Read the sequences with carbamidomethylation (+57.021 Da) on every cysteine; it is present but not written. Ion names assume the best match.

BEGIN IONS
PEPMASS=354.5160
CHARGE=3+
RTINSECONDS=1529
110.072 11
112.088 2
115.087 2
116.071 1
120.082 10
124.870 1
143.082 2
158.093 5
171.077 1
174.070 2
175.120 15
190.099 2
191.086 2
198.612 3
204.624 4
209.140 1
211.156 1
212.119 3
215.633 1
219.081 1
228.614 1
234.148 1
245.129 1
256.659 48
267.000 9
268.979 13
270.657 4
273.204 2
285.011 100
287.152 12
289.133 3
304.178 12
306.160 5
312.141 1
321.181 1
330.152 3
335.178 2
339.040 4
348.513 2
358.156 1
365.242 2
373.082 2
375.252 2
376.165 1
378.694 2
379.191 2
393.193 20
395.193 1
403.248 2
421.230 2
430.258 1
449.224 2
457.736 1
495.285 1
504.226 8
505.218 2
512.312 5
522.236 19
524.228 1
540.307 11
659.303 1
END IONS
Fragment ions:
  175.120 y1 +R
  306.160 y2 +M
  393.193 y3 +S
  522.236 y4 +E
  330.152 y5++ +H
  457.736 y7++ +RV
  304.178 b2 +FR
  403.248 b3 +V
  540.307 b4 +H
  270.657 b4++
  335.178 b5++ +E
  378.694 b6++ +S
  158.093 y1-NH3
  289.133 y2-NH3
  376.165 y3-NH3
  504.226 y4-H2O
  449.224 y7-NH3++
  287.152 b2-NH3
  375.252 a3
  512.312 a4
  348.513 precursor-H2O+++
  110.072 H immonium
  112.088 R-NH3 immonium
  120.082 F immonium
Assignment: FRVHESMR
Match probability: 0.99
PTMs: none
Chemical formula: C45H72N16O12S
Bonds covered: 7 of 7
Species: Homo sapiens
Observed mass: 1060.526 Da

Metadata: The sample originates from Homo sapiens. Digestion enzyme: trypsin. Fragmented by HCD.